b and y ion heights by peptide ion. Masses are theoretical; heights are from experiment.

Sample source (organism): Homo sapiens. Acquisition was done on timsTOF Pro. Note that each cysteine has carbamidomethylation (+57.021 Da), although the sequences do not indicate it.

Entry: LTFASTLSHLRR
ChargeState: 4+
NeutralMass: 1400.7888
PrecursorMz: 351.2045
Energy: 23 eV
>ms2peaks
[433.2445:100] "b4";[441.7670:61] "y7++";
[485.2831:49] "y8++";[520.8016:45] "y9++";
[668.3951:24] "y5";[781.4791:25] "y6"

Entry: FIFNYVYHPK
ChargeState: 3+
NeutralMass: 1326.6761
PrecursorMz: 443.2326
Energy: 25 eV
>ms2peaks
[244.1656:94] "y2";[261.1598:98] "b2";
[381.2245:100] "y3";[522.2711:70] "b4";
[534.2691:87] "y8++";[544.2878:79] "y4";
[643.3562:81] "y5";[806.4196:52] "y6";
[920.4625:88] "y7"

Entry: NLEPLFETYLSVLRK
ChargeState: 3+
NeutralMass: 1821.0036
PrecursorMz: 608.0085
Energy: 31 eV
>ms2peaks
[228.1343:33] "b2";[303.2139:38] "y2";
[357.1768:86] "b3";[416.2980:29] "y3";
[454.2296:37] "b4";[515.3664:40] "y4";
[567.3137:58] "b5";[602.3984:51] "y5";
[628.3559:51] "y10++";[684.8979:52] "y11++";
[715.4825:46] "y6";[733.4243:100] "y12++";
[797.9456:29] "y13++";[838.4564:26] "b14++";
[878.5458:28] "y7";[979.5935:29] "y8";
[1108.6361:38] "y9";[1255.7045:17] "y10"

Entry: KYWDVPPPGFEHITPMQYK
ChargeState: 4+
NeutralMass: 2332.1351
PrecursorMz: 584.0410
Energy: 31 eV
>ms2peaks
[438.2347:76] "y3";[478.2449:30] "b3";
[509.2629:44] "y8++";[569.2752:67] "y4";
[573.7842:39] "y9++";[593.2719:69] "b4";
[647.3184:53] "y10++";[666.3279:30] "y5";
[675.8292:34] "y11++";[692.3402:100] "b5";
[724.3556:78] "y12++";[767.3756:58] "y6";
[772.8820:69] "y13++";[789.3930:42] "b6";
[821.4083:36] "y14++";[880.4597:19] "y7";
[983.4985:33] "b8";[1017.5186:13] "y8"

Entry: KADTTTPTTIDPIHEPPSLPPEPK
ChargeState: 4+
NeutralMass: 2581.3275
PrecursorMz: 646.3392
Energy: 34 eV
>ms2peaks
[244.1656:100] "y2";[517.2617:61] "b5";
[567.3137:60] "y5";[618.3093:24] "b6";
[680.3978:33] "y6";[767.4298:32] "y7";
[816.4098:19] "b8";[864.4825:23] "y8";
[883.9698:75] "y16++";[917.4575:48] "b9"

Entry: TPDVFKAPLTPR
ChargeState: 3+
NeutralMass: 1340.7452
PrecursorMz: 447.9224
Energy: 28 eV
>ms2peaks
[292.1818:48] "y5++";[314.1347:29] "b3";
[373.2194:57] "y3";[413.2031:43] "b4";
[486.3035:53] "y4";[572.3297:36] "y10++";
[583.3562:100] "y5";[620.8561:41] "y11++";
[654.3933:51] "y6";[759.4036:39] "b7";
[782.4883:44] "y7";[929.5567:4] "y8"

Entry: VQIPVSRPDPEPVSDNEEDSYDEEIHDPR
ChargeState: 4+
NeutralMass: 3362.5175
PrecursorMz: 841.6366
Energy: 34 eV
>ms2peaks
[272.1717:80] "y2";[319.1745:56] "y5++";
[341.2183:100] "b3";[387.1987:36] "y3";
[438.2711:47] "b4";[524.2576:37] "y4";
[545.3062:19] "b10++";[624.3715:30] "b6";
[630.7782:44] "y10++";[637.3416:22] "y5";
[751.4041:31] "b14++";[766.3842:28] "y6";
[895.4268:9] "y7";[930.4603:48] "b17++";
[975.3852:31] "y16++";[1010.4537:18] "y8"

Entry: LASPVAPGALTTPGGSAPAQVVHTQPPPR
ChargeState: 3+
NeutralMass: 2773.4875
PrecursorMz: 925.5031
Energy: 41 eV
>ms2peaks
[369.2133:43] "b4";[466.2591:64] "y8++";
[466.2773:83] "y4";[468.2816:77] "b5";
[539.3188:100] "b6";[594.3358:55] "y5";
[636.3715:47] "b7";[663.8675:68] "y12++";
[693.3930:39] "b8";[695.3835:38] "y6";
[764.4301:53] "b9";[771.4128:33] "y15++";
[832.4424:74] "y7";[848.4499:64] "y17++";
[877.5142:45] "b10";[898.9738:48] "y18++";
[931.5108:54] "y8";[949.4976:91] "y19++";
[1006.0396:70] "y20++";[1041.5582:38] "y21++";
[1070.0688:56] "y22++";[1118.5953:78] "y23++";
[1155.1161:58] "b25++";[1252.1688:50] "b27++";
[1252.1744:71] "y26++";[1295.6904:83] "y27++";
[1326.7277:48] "y12"

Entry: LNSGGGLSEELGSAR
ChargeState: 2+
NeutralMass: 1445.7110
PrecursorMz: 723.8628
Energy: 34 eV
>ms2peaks
[228.1343:13] "b2";[315.1663:55] "b3";
[333.1881:35] "y3";[372.1878:34] "b4";
[390.2096:100] "y4";[486.2307:53] "b6";
[503.2936:24] "y5";[599.3148:59] "b7";
[632.3362:61] "y6";[686.3468:24] "b8";
[761.3788:43] "y7";[848.4108:70] "y8";
[944.4319:42] "b10";[961.4949:21] "y9";
[1018.5164:34] "y10";[1075.5378:34] "y11";
[1132.5593:23] "y12";[1201.5696:27] "b13";
[1219.5913:21] "y13";[1333.6343:30] "y14"

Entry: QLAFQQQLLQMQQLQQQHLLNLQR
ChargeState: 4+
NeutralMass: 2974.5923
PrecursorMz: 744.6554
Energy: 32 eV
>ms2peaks
[242.1499:40] "b2";[303.1775:28] "y2";
[313.1870:49] "b3";[530.3045:100] "y4";
[588.3140:36] "b5";[639.3573:19] "y10++";
[643.3886:22] "y5";[695.8993:45] "y11++";
[716.3726:25] "b6";[756.4727:20] "y6";
[759.9286:59] "y12++";[823.9579:44] "y13++";
[844.4312:30] "b7";[889.4781:55] "y14++";
[893.5316:22] "y7";[953.5074:23] "y15++";
[957.5153:24] "b8";[1021.5901:18] "y8";
[1070.5994:15] "b9";[1390.7914:28] "y11"

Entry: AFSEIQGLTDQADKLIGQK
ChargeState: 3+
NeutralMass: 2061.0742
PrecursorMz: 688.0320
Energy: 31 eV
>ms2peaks
[219.1128:76] "b2";[306.1448:29] "b3";
[332.1928:44] "y3";[435.1874:32] "b4";
[445.2769:35] "y4";[500.7929:65] "y9++";
[548.2715:95] "b5";[558.3610:16] "y5";
[608.8303:64] "y11++";[665.3723:43] "y12++";
[676.3301:17] "b6";[686.4559:32] "y6";
[693.8830:55] "y13++";[757.9123:100] "y14++";
[801.4829:31] "y7";[814.4543:46] "y15++";
[872.5200:65] "y8";[878.9756:68] "y16++";
[922.4916:85] "y17++";[958.4916:20] "b18++";
[1000.5786:29] "y9";[1115.6055:24] "y10";
[1216.6532:32] "y11";[1386.7587:20] "y13"

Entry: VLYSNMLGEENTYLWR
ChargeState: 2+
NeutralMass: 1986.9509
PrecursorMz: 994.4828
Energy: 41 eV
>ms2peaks
[361.1983:55] "y2";[376.2231:100] "b3";
[463.2551:44] "b4";[474.2823:69] "y3";
[577.2980:52] "b5";[637.3456:55] "y4";
[708.3385:76] "b6";[738.3933:55] "y5";
[821.4226:78] "b7";[852.4363:47] "y6";
[878.4440:41] "b8";[981.4789:62] "y7";
[1007.4866:26] "b9";[1110.5215:77] "y8";
[1167.5430:56] "y9";[1250.5721:66] "b11";
[1280.6270:76] "y10";[1612.7424:25] "y13"

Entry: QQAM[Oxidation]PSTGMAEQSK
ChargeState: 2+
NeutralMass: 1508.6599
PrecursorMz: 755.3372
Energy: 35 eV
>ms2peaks
[234.1448:100] "y2";[362.2034:88] "y3";
[562.2831:53] "y5";[750.3451:33] "y7";
[851.3928:76] "y8";[1019.4285:78] "b10";
[1035.4775:46] "y10";[1253.5500:57] "y12"